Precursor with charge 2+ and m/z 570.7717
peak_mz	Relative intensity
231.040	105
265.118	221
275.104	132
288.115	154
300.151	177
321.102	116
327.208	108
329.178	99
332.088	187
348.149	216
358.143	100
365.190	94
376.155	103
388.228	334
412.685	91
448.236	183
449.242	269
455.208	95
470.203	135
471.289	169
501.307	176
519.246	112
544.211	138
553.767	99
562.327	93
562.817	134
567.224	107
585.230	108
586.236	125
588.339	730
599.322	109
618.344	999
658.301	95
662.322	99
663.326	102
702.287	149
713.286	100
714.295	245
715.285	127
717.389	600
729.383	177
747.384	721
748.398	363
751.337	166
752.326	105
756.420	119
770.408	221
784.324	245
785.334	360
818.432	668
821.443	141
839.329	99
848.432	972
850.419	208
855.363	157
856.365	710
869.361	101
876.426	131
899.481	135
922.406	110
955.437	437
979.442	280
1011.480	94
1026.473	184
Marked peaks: 265.118 = a2, 275.104 = b2-18, 288.115 = int. TEG, 329.178 = y3-18, 365.190 = y7-18(2+), 376.155 = b3-18, 448.236 = y4, 618.344 = y6, 729.383 = y7-18, 747.384 = y7, 848.432 = y8, 1011.480 = y9
Sequences that fit:
* EYTEGLTEAK (near certain)
Modified residues: none | Chemical formula: C49H77N11O20 | Theoretical neutral mass: 1139.5346 Da | Precursor mass error: -5.1 ppm | Share of listed intensity explained: 27% | Cleavages seen: 5 of 9 | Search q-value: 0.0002 | From protein: Pro-interleukin-16 (IL16, Q14005) | Location: 1056-1065 | Taxon: Homo sapiens | Stretches of unproven order: G5-L6, T7-K10

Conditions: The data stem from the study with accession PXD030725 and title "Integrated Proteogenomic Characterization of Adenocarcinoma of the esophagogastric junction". The sample was taken from Homo sapiens. Sample details: material: esophagogastric junction tissue. Digested with trypsin. Acquired on autoflex.